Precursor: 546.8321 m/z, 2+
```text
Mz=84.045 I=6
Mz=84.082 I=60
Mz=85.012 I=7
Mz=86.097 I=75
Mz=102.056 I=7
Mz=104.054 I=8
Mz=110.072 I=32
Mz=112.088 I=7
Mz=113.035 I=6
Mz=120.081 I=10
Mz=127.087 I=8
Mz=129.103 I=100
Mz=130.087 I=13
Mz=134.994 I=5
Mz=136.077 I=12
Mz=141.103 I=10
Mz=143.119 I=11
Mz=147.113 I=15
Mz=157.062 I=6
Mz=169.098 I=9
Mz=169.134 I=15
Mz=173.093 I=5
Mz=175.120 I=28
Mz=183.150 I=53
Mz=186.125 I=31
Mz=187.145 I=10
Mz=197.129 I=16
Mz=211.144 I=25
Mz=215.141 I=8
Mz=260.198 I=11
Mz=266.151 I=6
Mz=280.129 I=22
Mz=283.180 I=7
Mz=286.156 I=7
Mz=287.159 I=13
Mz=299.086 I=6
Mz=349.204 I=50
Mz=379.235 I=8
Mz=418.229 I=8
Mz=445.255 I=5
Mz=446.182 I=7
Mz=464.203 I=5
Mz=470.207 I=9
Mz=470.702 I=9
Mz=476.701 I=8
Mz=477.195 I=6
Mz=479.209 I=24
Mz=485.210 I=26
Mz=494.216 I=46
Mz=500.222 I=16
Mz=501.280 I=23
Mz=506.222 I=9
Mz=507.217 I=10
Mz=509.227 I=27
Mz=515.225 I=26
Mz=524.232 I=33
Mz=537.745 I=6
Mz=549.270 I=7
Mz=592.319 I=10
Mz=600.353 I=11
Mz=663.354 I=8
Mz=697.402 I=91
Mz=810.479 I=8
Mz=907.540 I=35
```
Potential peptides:
* GKPLPVGPTAR (almost certain)
Backbone bonds with an ion: 6 of 10
Species: Kuenenia stuttgartiensis
Marked peaks: y1 (175.120) | y5 (501.280) | y6 (600.353) | y7 (697.402) | y7(2+) (349.204) | y8 (810.479) | y9 (907.540) | b2 (186.125) | b3 (283.180) | b2-17 (169.098) | b3-17 (266.151) | b4-17 (379.235) | imm K-17 (84.082) | imm L/I (86.097) | imm R-17 (112.088)

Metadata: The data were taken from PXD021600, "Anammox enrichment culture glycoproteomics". Organisms in this study: Candidatus Kuenenia stuttgartensis and Candidatus Brocadia sapporoensis. Sample details: material: enrichment culture biomass. Cleaved with trypsin. Run on Q Exactive, fragmented with HCD.